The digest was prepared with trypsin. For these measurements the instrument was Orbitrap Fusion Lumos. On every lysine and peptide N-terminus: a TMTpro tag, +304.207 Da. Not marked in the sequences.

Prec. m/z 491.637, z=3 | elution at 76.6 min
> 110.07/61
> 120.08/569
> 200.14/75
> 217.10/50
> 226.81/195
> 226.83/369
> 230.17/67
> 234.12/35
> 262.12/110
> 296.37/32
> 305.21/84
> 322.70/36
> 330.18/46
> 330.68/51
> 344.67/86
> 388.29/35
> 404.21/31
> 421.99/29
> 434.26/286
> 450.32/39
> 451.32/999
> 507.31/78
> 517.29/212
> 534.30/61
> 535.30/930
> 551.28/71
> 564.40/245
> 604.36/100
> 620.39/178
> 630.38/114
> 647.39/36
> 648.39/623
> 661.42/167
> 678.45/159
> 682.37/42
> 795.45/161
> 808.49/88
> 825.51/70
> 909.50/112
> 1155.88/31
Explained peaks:
y1 +K: 451.32
y2 +L: 564.40
y3 +N: 678.45
y4 +F: 825.51
b1 +E: 434.26
b2 +T: 535.30
b3 +I: 648.39
b4 +F: 795.45
b5 +N: 909.50
y3-NH3: 661.42
y4-NH3: 808.49
b2-H2O: 517.29
b3-H2O: 630.38
a2: 507.31
a3: 620.39
int. FN-CO: 234.12
int. FN: 262.12
imm. F: 120.08
intact tag: 305.21
Match: ETIFNLK (99%)
PTMs: only the fixed ones | Molecular formula: C56[13C]14H115N11[15N]4O18 | Theoretical neutral mass: 1471.8896 Da | Intensity explained: 77% | Bond coverage: 6 of 6 | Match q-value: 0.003 | Observed mass: 1471.889 Da | Stretches of unproven order: none